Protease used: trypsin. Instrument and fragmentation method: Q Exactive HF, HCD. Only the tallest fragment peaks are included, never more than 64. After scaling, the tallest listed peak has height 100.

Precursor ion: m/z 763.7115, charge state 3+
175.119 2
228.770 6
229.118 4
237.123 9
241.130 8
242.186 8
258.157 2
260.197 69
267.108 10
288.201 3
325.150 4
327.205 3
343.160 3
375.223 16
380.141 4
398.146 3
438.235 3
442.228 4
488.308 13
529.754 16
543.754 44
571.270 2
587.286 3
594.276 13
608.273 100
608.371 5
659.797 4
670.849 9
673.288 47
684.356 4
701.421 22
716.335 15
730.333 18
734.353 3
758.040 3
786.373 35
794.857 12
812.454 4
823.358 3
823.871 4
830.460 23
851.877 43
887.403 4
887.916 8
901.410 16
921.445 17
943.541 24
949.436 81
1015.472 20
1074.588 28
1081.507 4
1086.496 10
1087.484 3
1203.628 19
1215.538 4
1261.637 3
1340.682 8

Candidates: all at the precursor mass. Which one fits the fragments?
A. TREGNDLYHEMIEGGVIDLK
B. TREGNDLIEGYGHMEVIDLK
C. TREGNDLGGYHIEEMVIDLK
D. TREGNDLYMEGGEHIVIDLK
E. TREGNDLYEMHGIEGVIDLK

A, peptide TREGNDLYHEMIEGGVIDLK. Matched b and y ions by option: 23 for A, 10 for B, 9 for C, 12 for D and 14 for E.

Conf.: very high, 99%
Assigned peaks:
ion	m/z
DL internal	229.12
b2-NH3	241.13
y2-H2O	242.19
b2	258.16
y2	260.20
HE internal	267.11
GGVI internal	327.21
NDL internal	343.16
y3	375.22
HEM-H2O internal	380.14
HEM internal	398.15
y4	488.31
b9++	543.75
b10++	608.27
y12++	670.85
b6	673.29
y7	701.42
b12++	730.33
p-NH3+++	758.04
b7	786.37
b13++	794.86
y8-H2O	812.45
y8	830.46
b15++	851.88
b16++	901.41
a8	921.45
y9	943.54
b8	949.44
b18++	1015.47
y10	1074.59
b9	1086.50
y11	1203.63
b10	1215.54
y12	1340.68